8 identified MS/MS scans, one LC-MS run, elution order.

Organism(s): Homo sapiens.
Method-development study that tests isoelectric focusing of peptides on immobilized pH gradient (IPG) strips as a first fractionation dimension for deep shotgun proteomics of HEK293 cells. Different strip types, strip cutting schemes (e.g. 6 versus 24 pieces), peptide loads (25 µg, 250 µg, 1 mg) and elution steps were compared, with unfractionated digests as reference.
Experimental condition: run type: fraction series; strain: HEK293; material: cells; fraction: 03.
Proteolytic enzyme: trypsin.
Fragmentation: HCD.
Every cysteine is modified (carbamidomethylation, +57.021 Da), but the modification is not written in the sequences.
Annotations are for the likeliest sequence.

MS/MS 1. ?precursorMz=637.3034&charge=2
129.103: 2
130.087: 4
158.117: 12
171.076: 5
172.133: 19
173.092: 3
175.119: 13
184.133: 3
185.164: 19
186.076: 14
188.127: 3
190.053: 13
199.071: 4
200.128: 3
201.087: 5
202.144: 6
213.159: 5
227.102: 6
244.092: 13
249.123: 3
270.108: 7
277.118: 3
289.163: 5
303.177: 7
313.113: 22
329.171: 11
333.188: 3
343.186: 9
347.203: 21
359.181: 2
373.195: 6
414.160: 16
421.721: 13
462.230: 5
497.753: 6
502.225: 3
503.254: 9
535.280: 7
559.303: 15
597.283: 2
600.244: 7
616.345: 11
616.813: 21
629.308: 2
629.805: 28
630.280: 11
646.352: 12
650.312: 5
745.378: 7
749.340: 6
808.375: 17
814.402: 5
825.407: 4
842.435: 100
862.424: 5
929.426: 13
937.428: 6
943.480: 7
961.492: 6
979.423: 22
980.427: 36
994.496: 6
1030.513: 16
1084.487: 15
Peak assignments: y(1) +R 175.12; y(2) +Q 303.18; y(4) +AE 503.25; y(5) +I 616.35; y(6) +E 745.38; y(6)^2 373.20; y(7) +P 842.44; y(7)^2 421.72; y(8) +T 943.48; y(9) +S 1030.51; b(2) +(+43.01)-AE 244.09; y(7)-NH3 825.41; b(3)-H2O 313.11; b(4)-H2O 414.16
Interpretation: (+43.01)-AESTPEIAEQR
Chance of being right: 99%
Alternatives: none found
Mods: carbamylation on the N-terminus | Intensity explained: 35% | Bonds covered: 8 of 10 | Protein match: COP9 signalosome complex subunit 1 (GPS1, Q13098)

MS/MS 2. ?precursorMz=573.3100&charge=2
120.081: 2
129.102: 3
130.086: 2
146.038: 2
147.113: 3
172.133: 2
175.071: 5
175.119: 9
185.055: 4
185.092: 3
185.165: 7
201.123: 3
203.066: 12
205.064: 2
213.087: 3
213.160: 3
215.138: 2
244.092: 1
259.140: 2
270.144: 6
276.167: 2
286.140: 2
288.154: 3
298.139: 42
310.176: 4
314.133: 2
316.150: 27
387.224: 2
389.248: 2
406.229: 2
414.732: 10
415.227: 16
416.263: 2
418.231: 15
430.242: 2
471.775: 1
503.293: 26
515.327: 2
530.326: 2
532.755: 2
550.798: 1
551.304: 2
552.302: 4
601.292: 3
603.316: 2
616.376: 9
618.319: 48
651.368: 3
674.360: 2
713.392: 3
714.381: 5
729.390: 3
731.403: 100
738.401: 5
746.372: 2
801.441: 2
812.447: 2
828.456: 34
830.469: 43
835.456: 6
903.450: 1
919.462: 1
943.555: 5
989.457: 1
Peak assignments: y(1) +R 175.12; y(2) +T 276.17; y(3) +I 389.25; y(4) +N 503.29; y(5) +N(+0.98) 618.32; y(6) +L 731.40; y(7) +V 830.47; y(8) +L 943.56; b(2) +DS 203.07; b(3) +L 316.15; y(2)-NH3 259.14; y(5)-NH3 601.29; y(6)-H2O 713.39; y(6)-NH3 714.38; b(2)-H2O 185.06; b(3)-H2O 298.14; a(2) 175.07; a(3) 288.15; internal LV-CO 185.17; internal SL 201.12; internal LV 213.16; internal IT 215.14
Interpretation: DSLVLN(+0.98)NITR
Chance of being right: 98%
Alternatives: none found
Mods: deamidation on N6 | Intensity explained: 67% | Bonds covered: 8 of 9 | Protein match: Ribosomal RNA processing protein 1 homolog A (RRP1, P56182)

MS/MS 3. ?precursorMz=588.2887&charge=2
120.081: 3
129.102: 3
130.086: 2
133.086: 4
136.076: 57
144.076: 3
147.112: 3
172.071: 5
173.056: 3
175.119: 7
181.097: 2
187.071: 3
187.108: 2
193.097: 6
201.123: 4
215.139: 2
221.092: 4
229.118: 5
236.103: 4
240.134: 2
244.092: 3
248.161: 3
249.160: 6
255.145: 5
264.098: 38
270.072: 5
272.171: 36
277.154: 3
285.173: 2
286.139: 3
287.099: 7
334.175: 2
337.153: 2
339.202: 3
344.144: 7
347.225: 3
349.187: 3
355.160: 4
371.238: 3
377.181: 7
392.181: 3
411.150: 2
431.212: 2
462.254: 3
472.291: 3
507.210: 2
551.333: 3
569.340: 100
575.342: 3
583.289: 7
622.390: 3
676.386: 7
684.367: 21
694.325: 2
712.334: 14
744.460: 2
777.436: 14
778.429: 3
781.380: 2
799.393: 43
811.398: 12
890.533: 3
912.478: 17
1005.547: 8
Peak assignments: y(1) +R 175.12; y(2) +P 272.17; y(3) +V 371.24; y(4) +T 472.29; y(5) +P 569.34; y(5)^2 285.17; y(6) +D 684.37; y(7) +D 799.39; y(8) +L 912.48; b(2) +(+43.01)-GY 264.10; b(3) +L 377.18; y(2)-NH3 255.15; y(5)-H2O 551.33; y(6)-NH3^2 334.18; y(7)-H2O 781.38; a(2) 236.10; a(3) 349.19; internal TV 201.12; internal LD 229.12; internal YL-CO 249.16; internal YL 277.15; internal LDD 344.14; internal YLD 392.18; internal YLDD 507.21; imm. Y 136.08
Interpretation: (+43.01)-GYLDDPTVPR
Chance of being right: 99%
Alternatives: none found
Mods: carbamylation on the N-terminus | Intensity explained: 70% | Bonds covered: 8 of 9 | Protein match: Glucose-6-phosphate 1-dehydrogenase (G6PD, P11413)

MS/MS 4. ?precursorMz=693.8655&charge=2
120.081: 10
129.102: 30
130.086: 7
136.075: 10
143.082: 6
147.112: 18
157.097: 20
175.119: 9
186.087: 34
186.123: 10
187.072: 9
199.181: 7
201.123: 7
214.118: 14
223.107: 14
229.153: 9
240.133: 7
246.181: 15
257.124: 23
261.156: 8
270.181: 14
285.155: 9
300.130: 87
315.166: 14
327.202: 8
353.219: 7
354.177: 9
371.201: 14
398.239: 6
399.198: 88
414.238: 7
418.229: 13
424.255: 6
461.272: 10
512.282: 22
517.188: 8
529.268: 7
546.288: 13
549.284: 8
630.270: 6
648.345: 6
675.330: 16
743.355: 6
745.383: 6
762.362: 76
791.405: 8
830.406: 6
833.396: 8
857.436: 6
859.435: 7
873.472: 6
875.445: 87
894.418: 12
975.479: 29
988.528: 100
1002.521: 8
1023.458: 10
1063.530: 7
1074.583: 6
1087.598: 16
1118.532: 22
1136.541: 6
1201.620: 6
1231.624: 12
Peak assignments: y(1) +K 147.11; y(2) +V 246.18; y(4) +GD 418.23; y(5) +Q 546.29; y(6) +E 675.33; y(7) +S 762.36; y(8) +L 875.45; y(9) +L 988.53; y(10) +V 1087.60; b(2) +(+43.01)-AA 186.09; b(3) +N 300.13; b(4) +V 399.20; b(5) +L 512.28; y(1)-H2O 129.10; y(1)-NH3 130.09; y(2)-NH3 229.15; y(8)-H2O 857.44; a(4) 371.20; internal NV-CO 186.12; internal LS 201.12; internal NV 214.12; internal ANV 285.16; internal NVL 327.20; internal ANVL 398.24
Interpretation: (+43.01)-AANVLLSEQGDVK
Chance of being right: 99%
Alternatives: none found
Mods: carbamylation on the N-terminus | Intensity explained: 64% | Bonds covered: 10 of 12

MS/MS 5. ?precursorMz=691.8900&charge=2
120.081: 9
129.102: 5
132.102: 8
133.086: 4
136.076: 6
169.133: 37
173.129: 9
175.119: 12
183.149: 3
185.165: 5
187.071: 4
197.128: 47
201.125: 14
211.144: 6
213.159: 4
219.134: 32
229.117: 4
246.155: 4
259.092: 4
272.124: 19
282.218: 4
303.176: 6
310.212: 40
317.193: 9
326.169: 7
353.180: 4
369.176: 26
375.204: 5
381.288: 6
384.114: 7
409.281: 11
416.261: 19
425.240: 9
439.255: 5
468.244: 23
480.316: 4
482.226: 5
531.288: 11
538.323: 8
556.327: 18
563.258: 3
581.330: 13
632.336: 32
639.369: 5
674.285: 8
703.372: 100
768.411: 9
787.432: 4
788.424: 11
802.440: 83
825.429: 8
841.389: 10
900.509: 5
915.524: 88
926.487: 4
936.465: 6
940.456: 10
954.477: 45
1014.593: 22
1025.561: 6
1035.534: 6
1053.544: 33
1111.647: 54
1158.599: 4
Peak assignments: y(1) +R 175.12; y(2) +A 246.16; y(3) +A 317.19; y(4) +V 416.26; y(5) +D 531.29; y(6) +T 632.34; y(7) +A 703.37; y(8) +V 802.44; y(9) +L 915.52; y(10) +V 1014.59; y(11) +P 1111.65; y(11)^2 556.33; b(2) +(+43.01)-DI 272.12; b(3) +P 369.18; b(4) +V 468.24; b(5) +L 581.33; internal PV-CO 169.13; internal IP-CO 183.15; internal VL-CO 185.17; internal PV 197.13; internal IP 211.14; internal VL 213.16; internal IPV 310.21; internal PVLV 409.28; internal PVLVA 480.32
Interpretation: (+43.01)-DIPVLVATDVAAR
Chance of being right: 99%
Alternatives: none found
Mods: carbamylation on the N-terminus | Intensity explained: 67% | Bonds covered: 11 of 12 | Protein match: ATP-dependent RNA helicase DDX42 (DDX42, Q86XP3)

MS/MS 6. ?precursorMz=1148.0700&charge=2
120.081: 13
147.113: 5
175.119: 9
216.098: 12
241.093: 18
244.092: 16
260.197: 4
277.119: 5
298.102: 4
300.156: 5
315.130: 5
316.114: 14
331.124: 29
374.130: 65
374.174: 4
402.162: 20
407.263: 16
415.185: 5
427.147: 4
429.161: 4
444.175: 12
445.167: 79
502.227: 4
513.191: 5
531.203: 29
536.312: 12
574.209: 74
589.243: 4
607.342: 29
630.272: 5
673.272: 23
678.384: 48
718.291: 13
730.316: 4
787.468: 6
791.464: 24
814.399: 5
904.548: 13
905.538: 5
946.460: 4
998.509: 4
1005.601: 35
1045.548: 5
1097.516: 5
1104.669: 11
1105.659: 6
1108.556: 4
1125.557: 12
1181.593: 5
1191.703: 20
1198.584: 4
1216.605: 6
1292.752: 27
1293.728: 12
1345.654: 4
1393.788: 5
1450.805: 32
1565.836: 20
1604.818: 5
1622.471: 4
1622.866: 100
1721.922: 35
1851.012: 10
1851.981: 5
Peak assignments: y(1) +K 147.11; y(2) +L 260.20; y(3) +F 407.26; y(4) +E 536.31; y(5) +A 607.34; y(6) +A 678.38; y(7) +L 791.46; y(8) +L 904.55; y(9) +T 1005.60; y(10) +V 1104.67; y(11) +S 1191.70; y(12) +T 1292.75; y(13) +T 1393.79; y(14) +G 1450.81; y(15) +D 1565.84; y(16) +G 1622.87; y(17) +V 1721.92; b(3) +(+43.01)-SQD 374.13; b(4) +A 445.17; b(5) +E 574.21; b(6) +V 673.27; b(2)-H2O 241.09; internal QD-CO 216.10; internal QD 244.09; internal EF 277.12; internal DAE-H2O 298.10; internal AEV 300.16; internal QDA 315.13; internal DAE 316.11; internal GDGT 331.12; internal DAEV 415.19; internal QDAE 444.18; imm. F 120.08
Interpretation: (+43.01)-SQDAEVGDGTTSVTLLAAEFLK
Chance of being right: 99%
Alternatives: none found
Mods: carbamylation on the N-terminus | Intensity explained: 79% | Bonds covered: 19 of 21 | Protein match: T-complex protein 1 subunit eta (CCT7, Q99832)

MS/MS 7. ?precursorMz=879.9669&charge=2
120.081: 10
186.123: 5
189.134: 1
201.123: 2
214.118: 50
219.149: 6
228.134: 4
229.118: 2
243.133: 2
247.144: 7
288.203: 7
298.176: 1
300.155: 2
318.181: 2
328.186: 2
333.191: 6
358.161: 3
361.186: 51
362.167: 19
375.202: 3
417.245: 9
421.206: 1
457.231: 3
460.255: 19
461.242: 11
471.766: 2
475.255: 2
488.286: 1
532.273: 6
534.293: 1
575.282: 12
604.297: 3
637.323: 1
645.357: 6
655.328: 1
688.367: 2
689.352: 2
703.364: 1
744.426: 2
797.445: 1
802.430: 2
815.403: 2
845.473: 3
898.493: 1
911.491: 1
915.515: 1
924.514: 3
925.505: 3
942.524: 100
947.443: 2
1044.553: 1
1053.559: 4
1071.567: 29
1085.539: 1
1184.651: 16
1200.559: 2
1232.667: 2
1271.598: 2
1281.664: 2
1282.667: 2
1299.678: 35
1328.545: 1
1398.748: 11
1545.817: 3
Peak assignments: y(2) +IR 288.20; y(3) +E 417.25; y(4) +D 532.27; y(5) +I 645.36; y(6) +V 744.43; y(7) +T 845.47; y(8) +P 942.52; y(8)^2 471.77; y(9) +E 1071.57; y(10) +L 1184.65; y(11) +D 1299.68; y(12) +V 1398.75; y(13) +F 1545.82; b(2) +(+43.01)-AV 214.12; b(3) +F 361.19; b(4) +V 460.26; b(5) +D 575.28; b(6) +L 688.37; y(8)-H2O 924.51; y(8)-NH3 925.51; y(9)-H2O 1053.56; y(11)-H2O 1281.66; a(2) 186.12; a(3) 333.19; internal TV 201.12; internal VF-CO 219.15; internal DL 229.12; internal LE 243.13; internal VF 247.14; internal PTV 298.18; internal VDL 328.19; internal DLE 358.16; internal VDLE 457.23; internal VFVD 461.24; internal FVDL 475.26; internal PTVIDE 655.33; imm. F 120.08; y(11)-H2O+i 1282.67
Interpretation: (+43.01)-AVFVDLEPTVIDEIR
Chance of being right: 99%
Alternatives: none found
Mods: carbamylation on the N-terminus | Intensity explained: 88% | Bonds covered: 12 of 14 | Protein match: Tubulin alpha-4A chain (TUBA4A, P68366)

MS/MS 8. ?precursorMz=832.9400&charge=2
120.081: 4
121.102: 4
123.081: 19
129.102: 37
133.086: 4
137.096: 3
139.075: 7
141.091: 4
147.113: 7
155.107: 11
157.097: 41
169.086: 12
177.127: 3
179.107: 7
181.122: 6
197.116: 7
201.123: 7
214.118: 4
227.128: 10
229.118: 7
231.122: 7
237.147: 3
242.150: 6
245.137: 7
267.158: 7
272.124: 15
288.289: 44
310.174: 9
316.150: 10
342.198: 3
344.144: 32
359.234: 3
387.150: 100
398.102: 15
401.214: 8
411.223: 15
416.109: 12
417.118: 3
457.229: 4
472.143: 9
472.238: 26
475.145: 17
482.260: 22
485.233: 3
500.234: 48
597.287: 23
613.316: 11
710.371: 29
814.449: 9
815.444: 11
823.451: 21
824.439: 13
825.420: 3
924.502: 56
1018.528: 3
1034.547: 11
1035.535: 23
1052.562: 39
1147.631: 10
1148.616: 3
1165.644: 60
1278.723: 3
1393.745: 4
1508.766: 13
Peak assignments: y(1) +K 147.11; y(2) +Y 310.17; y(3) +T 411.22; y(4) +A 482.26; y(5) +D 597.29; y(6) +L 710.37; y(7) +L 823.45; y(8) +T 924.50; y(9) +Q 1052.56; y(10) +L 1165.64; y(11) +I 1278.72; y(12) +D 1393.75; b(1) +(+43.01)-I 157.10; b(2) +D 272.12; b(3) +D 387.15; b(4) +I 500.23; b(5) +L 613.32; y(9)-H2O 1034.55; y(9)-NH3 1035.54; y(10)-H2O 1147.63; y(10)-NH3 1148.62; a(1) 129.10; a(4) 472.24; internal DI-CO 201.12; internal DI 229.12; internal LQ 242.15; internal DDI 344.14; internal DDIL 457.23
Interpretation: (+43.01)-IDDILQTLLDATYK
Chance of being right: 99%
Alternatives: none found
Mods: carbamylation on the N-terminus | Intensity explained: 69% | Bonds covered: 13 of 13 | Protein match: Lanosterol 14-alpha demethylase (CYP51A1, Q16850)